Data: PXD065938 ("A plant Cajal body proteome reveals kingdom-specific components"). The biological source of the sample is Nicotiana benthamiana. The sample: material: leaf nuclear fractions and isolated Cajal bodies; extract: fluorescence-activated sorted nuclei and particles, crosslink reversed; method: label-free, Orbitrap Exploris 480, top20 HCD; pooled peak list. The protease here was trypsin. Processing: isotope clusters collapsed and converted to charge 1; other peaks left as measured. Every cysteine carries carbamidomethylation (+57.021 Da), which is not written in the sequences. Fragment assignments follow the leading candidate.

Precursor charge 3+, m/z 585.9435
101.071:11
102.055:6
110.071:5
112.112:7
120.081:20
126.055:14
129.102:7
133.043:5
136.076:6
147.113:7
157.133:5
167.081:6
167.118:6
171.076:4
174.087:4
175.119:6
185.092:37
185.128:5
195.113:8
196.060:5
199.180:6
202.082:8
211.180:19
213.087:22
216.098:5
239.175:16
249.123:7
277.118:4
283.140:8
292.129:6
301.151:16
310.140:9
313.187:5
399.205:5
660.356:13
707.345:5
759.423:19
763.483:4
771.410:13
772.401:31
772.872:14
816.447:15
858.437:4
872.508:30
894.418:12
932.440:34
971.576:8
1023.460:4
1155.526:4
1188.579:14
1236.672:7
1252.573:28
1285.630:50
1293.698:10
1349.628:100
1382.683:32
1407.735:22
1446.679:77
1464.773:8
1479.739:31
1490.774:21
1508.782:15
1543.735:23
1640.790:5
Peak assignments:
1349.628	y11
1446.679	y12
1285.630	y11-CH4SO
185.092	a2
1382.683	y12-CH4SO
1479.739	y13-CH4SO
1252.573	y10
1543.735	y13
213.087	b2
120.081	imm. F
1188.579	y10-CH4SO
310.140	b3
292.129	b3-H2O
175.119	y1
102.055	imm. E
136.076	imm. Y
1640.790	y14
110.071	imm. H
1155.526	y9
Proposed peptide: DPPPPPSYGFHM[+15.9949]LER (99%)
Modifications: oxidation on M12; Theoretical neutral mass: 1754.8086 Da; Bonds covered: 7 of 14; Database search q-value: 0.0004